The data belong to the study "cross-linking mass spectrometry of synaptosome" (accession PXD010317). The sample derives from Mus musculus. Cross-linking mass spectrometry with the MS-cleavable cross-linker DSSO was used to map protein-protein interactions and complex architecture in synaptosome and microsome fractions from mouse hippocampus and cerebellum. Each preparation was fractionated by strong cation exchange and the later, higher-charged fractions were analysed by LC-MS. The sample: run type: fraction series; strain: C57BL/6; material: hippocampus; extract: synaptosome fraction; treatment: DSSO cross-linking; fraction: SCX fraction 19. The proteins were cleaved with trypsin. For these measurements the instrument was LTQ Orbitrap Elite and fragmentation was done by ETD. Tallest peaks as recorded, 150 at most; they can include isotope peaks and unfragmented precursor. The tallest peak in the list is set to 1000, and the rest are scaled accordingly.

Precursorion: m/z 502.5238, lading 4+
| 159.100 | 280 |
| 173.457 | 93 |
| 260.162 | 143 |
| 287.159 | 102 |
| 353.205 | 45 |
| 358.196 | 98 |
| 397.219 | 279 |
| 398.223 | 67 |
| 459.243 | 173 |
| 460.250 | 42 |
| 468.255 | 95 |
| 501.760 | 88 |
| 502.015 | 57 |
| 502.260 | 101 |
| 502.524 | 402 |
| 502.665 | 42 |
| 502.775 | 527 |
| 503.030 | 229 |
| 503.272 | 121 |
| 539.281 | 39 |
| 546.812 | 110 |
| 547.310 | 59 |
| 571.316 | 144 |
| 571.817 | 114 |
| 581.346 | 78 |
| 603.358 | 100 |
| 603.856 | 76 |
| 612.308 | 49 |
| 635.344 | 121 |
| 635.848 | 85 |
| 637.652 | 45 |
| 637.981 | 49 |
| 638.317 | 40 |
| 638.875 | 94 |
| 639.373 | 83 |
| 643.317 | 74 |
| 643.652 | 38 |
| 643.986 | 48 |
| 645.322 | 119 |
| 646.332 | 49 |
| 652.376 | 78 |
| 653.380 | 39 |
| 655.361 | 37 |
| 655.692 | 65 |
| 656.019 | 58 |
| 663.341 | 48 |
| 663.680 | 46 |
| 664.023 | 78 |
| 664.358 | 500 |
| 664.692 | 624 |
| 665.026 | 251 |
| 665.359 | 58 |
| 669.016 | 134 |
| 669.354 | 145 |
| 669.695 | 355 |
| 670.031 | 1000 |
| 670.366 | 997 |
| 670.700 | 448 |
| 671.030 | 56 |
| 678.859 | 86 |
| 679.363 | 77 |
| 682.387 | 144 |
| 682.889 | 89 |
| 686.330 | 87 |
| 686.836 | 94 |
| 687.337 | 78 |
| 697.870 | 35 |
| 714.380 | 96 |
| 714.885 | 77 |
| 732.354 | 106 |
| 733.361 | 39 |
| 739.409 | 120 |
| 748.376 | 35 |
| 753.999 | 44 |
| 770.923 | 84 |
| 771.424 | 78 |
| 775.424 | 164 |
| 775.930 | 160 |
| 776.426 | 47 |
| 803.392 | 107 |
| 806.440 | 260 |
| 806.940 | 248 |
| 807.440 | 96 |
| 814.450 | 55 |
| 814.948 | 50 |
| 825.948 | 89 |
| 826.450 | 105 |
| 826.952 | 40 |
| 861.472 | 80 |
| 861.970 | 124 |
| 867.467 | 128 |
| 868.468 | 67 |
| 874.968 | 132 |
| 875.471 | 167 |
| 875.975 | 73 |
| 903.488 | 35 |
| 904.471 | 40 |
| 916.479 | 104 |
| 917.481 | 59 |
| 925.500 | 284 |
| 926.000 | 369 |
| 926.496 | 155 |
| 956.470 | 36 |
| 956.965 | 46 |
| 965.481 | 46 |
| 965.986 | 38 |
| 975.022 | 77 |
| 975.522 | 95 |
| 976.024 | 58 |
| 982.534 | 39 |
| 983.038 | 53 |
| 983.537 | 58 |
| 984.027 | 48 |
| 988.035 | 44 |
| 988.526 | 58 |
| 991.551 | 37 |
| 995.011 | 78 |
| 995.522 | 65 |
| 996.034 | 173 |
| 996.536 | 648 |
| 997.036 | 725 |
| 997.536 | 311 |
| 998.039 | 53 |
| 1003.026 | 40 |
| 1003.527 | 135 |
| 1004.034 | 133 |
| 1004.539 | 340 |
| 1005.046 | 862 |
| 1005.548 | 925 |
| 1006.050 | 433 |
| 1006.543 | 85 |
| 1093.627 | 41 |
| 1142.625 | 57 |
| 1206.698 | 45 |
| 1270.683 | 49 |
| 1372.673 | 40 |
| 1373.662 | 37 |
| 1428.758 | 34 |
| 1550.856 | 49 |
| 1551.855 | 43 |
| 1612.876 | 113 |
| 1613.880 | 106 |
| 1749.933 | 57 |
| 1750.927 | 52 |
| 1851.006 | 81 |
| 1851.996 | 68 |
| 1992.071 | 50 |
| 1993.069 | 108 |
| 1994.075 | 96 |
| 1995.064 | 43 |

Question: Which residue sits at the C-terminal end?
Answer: It is arginine (R).

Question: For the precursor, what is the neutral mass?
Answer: 2006.066 Da, from (m/z − 1.00728) × 4.

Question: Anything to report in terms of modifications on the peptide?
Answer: No, there is none to report.

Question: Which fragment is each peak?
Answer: 748.376 = y6 | 159.100 = z1 +R | 287.159 = z2 +Q | 358.196 = z3 +A | 459.243 = z4 +T | 645.322 = z5 +W | 732.354 = z6 +S | 803.392 = z7 +A | 916.479 = z8 +L | 571.316 = z10 2+ +KP | 635.344 = z12 2+ +AG | 678.859 = z13 2+ +S | 714.380 = z14 2+ +A | 770.923 = z15 2+ +L | 806.440 = z16 2+ +A | 874.968 = z17 2+ +H | 260.162 = c2 +EI | 397.219 = c3 +H | 468.255 = c4 +A | 581.346 = c5 +L | 739.409 = c7 +AS | 867.467 = c9 +AG | 546.812 = c11 2+ +KP | 603.358 = c12 2+ +L | 638.875 = c13 2+ +A | 682.387 = c14 2+ +S | 775.424 = c15 2+ +W | 825.948 = c16 2+ +T | 861.472 = c17 2+ +A | 925.500 = c18 2+ +Q | 460.250 = z4+H | 646.332 = z5+H | 733.361 = z6+H | 917.481 = z8+H | 1142.625 = z10+H | 1270.683 = z12+H | 1428.758 = z14+H | 1612.876 = z16+H | 1749.933 = z17+H | 502.524 = prec 4+ | 669.695 = prec 3+ | 398.223 = c3 13C | 502.775 = prec 4+ 13C | 503.030 = prec 4+ 13C2 | 547.310 = c11 2+ 13C | 571.817 = z10 2+ 13C | 603.856 = c12 2+ 13C | 635.848 = z12 2+ 13C | 639.373 = c13 2+ 13C | 679.363 = z13 2+ 13C | 682.889 = c14 2+ 13C | 714.885 = z14 2+ 13C | 771.424 = z15 2+ 13C | 775.930 = c15 2+ 13C | 776.426 = c15 2+ 13C2 | 806.940 = z16 2+ 13C | 807.440 = z16 2+ 13C2 | 826.450 = c16 2+ 13C | 826.952 = c16 2+ 13C2 | 861.970 = c17 2+ 13C | 868.468 = c9 13C | 875.471 = z17 2+ 13C | 875.975 = z17 2+ 13C2 | 926.000 = c18 2+ 13C | 926.496 = c18 2+ 13C2 | 1613.880 = z16+H 13C | 1750.927 = z17+H 13C

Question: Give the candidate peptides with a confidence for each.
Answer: EIHALASAGKPLASWTAQR (confidence 0.99)

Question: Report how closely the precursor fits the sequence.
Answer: The calculated m/z is 502.5247, so the error is -1.8 ppm.